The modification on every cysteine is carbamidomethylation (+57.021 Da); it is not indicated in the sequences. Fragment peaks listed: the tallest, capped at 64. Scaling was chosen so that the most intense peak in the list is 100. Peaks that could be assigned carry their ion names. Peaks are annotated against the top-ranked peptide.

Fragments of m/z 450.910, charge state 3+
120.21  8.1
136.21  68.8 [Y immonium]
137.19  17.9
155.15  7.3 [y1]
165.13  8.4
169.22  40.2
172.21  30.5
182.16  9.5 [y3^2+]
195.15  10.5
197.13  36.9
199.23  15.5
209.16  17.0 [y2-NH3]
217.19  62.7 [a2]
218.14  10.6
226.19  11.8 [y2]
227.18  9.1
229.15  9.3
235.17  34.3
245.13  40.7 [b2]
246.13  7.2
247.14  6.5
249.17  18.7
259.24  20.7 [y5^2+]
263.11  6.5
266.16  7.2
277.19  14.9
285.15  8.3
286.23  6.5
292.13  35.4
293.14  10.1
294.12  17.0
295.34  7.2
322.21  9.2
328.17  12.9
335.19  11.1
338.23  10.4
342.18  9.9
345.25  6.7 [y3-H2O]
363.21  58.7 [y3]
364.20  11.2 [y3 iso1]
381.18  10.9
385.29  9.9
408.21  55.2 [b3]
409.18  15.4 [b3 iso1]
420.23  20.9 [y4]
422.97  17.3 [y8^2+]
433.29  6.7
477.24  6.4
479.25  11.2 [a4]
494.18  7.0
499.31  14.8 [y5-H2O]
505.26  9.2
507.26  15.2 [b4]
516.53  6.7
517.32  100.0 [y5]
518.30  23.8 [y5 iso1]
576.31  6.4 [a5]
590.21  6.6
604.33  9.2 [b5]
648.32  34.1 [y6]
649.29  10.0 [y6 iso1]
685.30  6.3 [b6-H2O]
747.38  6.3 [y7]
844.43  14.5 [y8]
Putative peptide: MLYVPVMPGHAK(+8.01)
Reliability: 99%
Theoretical neutral mass: 1349.7079 Da
Bond coverage: 10 of 11
Source protein: Ubiquitin-like modifier-activating enzyme 6 (UBA6, A0AVT1)
Organism: Homo sapiens

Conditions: Sample species: Homo sapiens. The instrument used was Orbitrap Fusion. Expect fragment mass errors of up to 0.5 m/z.